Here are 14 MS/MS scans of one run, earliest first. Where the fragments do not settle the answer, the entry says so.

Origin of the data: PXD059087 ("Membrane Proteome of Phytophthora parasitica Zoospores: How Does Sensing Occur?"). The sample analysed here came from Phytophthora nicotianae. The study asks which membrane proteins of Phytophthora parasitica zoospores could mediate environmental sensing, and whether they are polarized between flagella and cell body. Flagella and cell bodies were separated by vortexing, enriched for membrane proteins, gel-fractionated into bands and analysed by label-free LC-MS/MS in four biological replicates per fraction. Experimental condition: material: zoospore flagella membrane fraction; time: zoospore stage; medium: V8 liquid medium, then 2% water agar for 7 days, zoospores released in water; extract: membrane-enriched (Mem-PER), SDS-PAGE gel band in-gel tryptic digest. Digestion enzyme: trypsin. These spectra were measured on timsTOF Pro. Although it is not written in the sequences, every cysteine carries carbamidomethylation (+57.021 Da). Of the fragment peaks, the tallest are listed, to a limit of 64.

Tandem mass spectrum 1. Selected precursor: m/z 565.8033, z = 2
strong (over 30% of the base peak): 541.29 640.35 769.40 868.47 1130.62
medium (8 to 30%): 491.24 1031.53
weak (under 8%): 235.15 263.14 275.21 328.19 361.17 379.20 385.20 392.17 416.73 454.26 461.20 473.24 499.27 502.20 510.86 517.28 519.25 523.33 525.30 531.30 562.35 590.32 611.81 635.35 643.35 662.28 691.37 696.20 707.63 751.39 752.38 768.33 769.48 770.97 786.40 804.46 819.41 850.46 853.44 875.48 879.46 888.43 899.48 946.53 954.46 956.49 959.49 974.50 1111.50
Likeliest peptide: VYVEVSAAHR, 99%
Formula: C50H79N15O15; Explained intensity: 72%
Peak labels:
- a2, 235.15
- b2, 263.14
- internal VEV, 328.19
- y7++, 385.20
- y4, 454.26
- b4-H2O, 473.24
- b4, 491.24
- y5, 541.29
- b5, 590.32
- y6, 640.35
- y7-H2O, 751.39
- y7-NH3, 752.38
- y7, 769.40
- b8, 819.41
- y8-H2O, 850.46
- y8, 868.47
- b9, 956.49
- y9, 1031.53

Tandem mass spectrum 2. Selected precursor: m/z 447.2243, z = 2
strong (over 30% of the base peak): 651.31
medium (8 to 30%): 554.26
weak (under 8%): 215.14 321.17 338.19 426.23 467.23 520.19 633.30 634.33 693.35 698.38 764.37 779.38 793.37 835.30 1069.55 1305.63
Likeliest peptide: EIPSEYR, 99%
Formula: C39H60N10O14; Explained intensity: 85%; Source protein: Uncharacterized protein (AM587_10014799, W2N935); Protein positions: 6-12
Peak labels:
- y2, 338.19
- y3, 467.23
- y4, 554.26
- y5-H2O, 633.30
- y5, 651.31

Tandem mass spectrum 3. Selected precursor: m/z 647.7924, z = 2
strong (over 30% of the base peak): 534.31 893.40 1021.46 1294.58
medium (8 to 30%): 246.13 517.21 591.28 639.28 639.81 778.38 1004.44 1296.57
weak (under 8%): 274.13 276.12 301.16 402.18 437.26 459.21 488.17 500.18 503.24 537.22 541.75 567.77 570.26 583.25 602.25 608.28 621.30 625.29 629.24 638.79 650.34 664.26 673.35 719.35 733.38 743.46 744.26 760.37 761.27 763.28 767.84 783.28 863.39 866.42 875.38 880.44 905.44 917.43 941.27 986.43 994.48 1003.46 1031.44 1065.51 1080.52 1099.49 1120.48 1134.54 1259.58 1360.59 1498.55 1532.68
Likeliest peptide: CLQDEDPYVR, 99%
Formula: C54H83N15O20S; Explained intensity: 74%; Source protein: Beta-adaptin protein C (AM587_10008994, W2P8X7); Protein positions: 145-154
Peak labels:
- a2, 246.13
- b2, 274.13
- b3, 402.18
- b4-NH3, 500.18
- b4, 517.21
- y4, 534.31
- y9++, 567.77
- prec-H2O++, 638.79
- prec-NH3++, 639.28
- b6-NH3, 744.26
- y6-H2O, 760.37
- b6, 761.27
- y6, 778.38
- y7-H2O, 875.38
- y7, 893.40
- y8-H2O, 1003.46
- y8-NH3, 1004.44
- y8, 1021.46
- b9, 1120.48
- y9, 1134.54
- prec, 1294.58

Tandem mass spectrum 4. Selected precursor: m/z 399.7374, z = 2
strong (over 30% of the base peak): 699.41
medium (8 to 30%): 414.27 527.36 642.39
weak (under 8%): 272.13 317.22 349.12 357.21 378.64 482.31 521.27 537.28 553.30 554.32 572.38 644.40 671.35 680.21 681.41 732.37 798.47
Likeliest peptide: VGDLPGLK, 90%
Formula: C36H63N9O11; Explained intensity: 84%
Peak labels:
- b3, 272.13
- y3, 317.22
- y4, 414.27
- b6-H2O, 521.27
- y5, 527.36
- y6, 642.39
- y7, 699.41

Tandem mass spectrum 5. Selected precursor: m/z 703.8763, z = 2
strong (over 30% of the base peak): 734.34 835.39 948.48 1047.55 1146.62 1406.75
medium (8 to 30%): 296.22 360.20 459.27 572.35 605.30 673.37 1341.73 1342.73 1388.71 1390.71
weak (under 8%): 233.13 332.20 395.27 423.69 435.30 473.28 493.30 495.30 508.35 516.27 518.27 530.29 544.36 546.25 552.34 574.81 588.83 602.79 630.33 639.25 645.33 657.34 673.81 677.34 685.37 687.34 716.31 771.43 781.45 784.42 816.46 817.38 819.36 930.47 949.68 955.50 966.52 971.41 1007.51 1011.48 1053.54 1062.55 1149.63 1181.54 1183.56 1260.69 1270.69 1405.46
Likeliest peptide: M[Oxidation]IVVLTESGNTAR, 99%
Formula: C58H103N17O21S; Explained intensity: 67%
Peak labels:
- a2, 233.13
- a3, 332.20
- b3, 360.20
- b4-CH4SO, 395.27
- b4, 459.27
- b5-CH4SO, 508.35
- y5, 518.27
- b5, 572.35
- y6, 605.30
- y7, 734.34
- b7-H2O, 784.42
- y8-H2O, 817.38
- y8, 835.39
- y9-H2O, 930.47
- y9, 948.48
- y10, 1047.55
- y11, 1146.62

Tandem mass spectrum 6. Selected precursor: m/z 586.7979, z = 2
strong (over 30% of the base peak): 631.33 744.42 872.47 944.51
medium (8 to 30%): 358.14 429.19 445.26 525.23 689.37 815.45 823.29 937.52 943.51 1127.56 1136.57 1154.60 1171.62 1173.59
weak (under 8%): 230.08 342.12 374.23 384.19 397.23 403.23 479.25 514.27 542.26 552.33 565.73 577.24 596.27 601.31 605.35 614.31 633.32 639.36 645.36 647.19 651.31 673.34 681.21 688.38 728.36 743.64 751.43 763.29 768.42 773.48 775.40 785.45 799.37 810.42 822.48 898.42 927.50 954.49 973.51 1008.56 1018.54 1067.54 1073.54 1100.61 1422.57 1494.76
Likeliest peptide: DNAGAIWAAQR, 99%
Formula: C50H77N17O16; Explained intensity: 51%
Peak labels:
- b2, 230.08
- b4, 358.14
- y4, 445.26
- a6, 514.27
- b6-NH3, 525.23
- b6, 542.26
- y5-NH3, 614.31
- y5, 631.33
- y6, 744.42
- b8, 799.37
- y7, 815.45
- y8, 872.47
- y9, 943.51

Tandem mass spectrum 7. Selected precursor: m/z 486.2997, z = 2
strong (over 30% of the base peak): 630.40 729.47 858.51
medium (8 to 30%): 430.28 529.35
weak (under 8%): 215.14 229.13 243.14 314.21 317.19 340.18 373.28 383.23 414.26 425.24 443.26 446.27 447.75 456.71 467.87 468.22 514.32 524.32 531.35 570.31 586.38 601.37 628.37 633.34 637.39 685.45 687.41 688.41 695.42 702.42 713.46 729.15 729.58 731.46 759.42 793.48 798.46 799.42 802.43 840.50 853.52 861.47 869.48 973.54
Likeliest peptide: LEVTVLAAR, 99%
Formula: C43H78N12O13; Explained intensity: 84%
Peak labels:
- a2, 215.14
- b2, 243.14
- y3, 317.19
- b4-H2O, 425.24
- y4, 430.28
- b4, 443.26
- b5-H2O, 524.32
- y5, 529.35
- y6, 630.40
- b6-H2O, 637.39
- y7, 729.47
- y8-H2O, 840.50
- y8, 858.51

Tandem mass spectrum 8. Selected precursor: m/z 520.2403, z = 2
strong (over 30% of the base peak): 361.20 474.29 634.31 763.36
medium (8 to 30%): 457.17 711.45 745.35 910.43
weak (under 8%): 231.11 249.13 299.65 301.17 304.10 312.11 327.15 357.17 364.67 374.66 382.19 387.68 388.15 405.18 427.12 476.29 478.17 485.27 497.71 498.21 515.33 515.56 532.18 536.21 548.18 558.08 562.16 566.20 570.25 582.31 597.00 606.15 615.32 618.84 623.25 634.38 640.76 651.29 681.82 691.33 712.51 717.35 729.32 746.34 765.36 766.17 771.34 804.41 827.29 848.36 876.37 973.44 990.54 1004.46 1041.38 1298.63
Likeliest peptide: EFECIWR, 99%
Formula: C47H66N12O13S; Explained intensity: 68%
Peak labels:
- a2, 249.13
- y2, 361.20
- y5++, 382.19
- b3-H2O, 388.15
- y3, 474.29
- b4-H2O, 548.18
- b4, 566.20
- y4, 634.31
- y5-H2O, 745.35
- y5-NH3, 746.34
- y5, 763.36
- y6, 910.43

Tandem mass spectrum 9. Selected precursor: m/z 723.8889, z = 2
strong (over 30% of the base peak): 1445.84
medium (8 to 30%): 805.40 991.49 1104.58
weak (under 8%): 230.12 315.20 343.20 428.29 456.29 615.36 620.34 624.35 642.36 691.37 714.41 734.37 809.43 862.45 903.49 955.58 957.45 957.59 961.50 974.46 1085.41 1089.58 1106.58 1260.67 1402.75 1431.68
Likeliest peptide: TGAILWNADASTVK, 90%
Formula: C64H103N17O21; Explained intensity: 34%
Peak labels:
- b3, 230.12
- a4, 315.20
- b4, 343.20
- b5, 456.29
- b6-H2O, 624.35
- b6, 642.36
- y7, 691.37
- y8, 805.40
- b8-H2O, 809.43
- y9-NH3, 974.46
- y9, 991.49
- y10, 1104.58

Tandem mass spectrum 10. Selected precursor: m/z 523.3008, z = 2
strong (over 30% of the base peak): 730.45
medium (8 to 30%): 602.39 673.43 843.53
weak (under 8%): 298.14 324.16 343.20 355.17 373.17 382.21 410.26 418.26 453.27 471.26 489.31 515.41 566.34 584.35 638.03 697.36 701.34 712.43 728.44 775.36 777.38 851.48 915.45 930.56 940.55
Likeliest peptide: DSLGALASAIK, 99%
Formula: C45H80N12O16; Explained intensity: 84%
Peak labels:
- b3-H2O, 298.14
- b4-H2O, 355.17
- b4, 373.17
- y4, 418.26
- y5, 489.31
- y6, 602.39
- y7, 673.43
- b8-H2O, 697.36
- y8-H2O, 712.43
- y8, 730.45
- y9, 843.53
- y10, 930.56

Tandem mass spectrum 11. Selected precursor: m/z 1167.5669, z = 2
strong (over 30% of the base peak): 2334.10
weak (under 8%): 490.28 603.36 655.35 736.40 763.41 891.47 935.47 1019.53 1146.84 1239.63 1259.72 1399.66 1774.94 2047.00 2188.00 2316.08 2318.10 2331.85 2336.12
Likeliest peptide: VNILYCTACGYQQNFNQIK, 90%
Formula: C102H156N28O31S2; Explained intensity: 83%
Peak labels:
- b5, 603.36
- y6, 763.41
- y7, 891.47
- b8, 935.47
- y8, 1019.53
- y10, 1239.63
- y11, 1399.66
- b18, 2188.00
- prec, 2334.10

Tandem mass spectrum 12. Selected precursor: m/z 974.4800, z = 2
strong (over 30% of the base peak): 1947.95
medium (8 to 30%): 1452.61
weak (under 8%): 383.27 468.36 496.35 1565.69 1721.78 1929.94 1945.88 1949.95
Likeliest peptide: LLGVLPQEDCFNCQVR, 60%
Peak labels:
- b4, 383.27
- a5, 468.36
- b5, 496.35
- y11, 1452.61
- y12, 1565.69
- y14, 1721.78
- prec, 1947.95

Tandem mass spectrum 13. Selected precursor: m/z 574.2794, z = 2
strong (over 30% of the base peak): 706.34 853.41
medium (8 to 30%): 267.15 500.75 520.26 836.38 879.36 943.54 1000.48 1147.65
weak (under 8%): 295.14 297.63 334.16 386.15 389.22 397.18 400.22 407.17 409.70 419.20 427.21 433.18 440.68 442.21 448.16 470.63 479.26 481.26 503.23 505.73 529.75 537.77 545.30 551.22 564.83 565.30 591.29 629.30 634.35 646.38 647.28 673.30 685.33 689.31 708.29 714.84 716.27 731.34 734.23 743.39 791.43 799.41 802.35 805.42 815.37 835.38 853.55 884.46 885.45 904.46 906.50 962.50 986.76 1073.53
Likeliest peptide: FFFWMQNK, 99%
Formula: C58H74N12O11S; Explained intensity: 51%
Peak labels:
- a2, 267.15
- y3, 389.22
- y6++, 427.21
- b3, 442.21
- y4-NH3, 503.23
- y4, 520.26
- y5-NH3, 689.31
- y5, 706.34
- y6-NH3, 836.38
- y6, 853.41
- y7, 1000.48

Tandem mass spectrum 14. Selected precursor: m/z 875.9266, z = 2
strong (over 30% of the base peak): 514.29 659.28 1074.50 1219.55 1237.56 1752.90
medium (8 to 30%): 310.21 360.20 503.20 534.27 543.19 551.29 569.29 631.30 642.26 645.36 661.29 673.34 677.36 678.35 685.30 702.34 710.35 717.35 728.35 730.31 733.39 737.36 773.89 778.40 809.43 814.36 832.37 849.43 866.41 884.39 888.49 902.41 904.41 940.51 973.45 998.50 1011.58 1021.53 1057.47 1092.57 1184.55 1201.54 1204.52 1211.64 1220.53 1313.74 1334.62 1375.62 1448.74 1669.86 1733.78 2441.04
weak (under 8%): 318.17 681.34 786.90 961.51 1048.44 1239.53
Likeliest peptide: DNLCGVATAATYPVLAD, 99%
Formula: C75H119N19O27S; Explained intensity: 54%
Peak labels:
- y3, 318.17
- internal YPV, 360.20
- b4, 503.20
- y5, 514.29
- b5-NH3, 543.19
- b6-NH3, 642.26
- b6, 659.28
- y6, 677.36
- b7, 730.31
- y7, 778.40
- b8-NH3, 814.36
- y8, 849.43
- b9-H2O, 884.39
- b9, 902.41
- b10, 973.45
- y10, 1021.53
- b11-NH3, 1057.47
- b11, 1074.50
- y11, 1092.57
- b12-H2O, 1219.55
- b12-NH3, 1220.53
- b12, 1237.56
- b13, 1334.62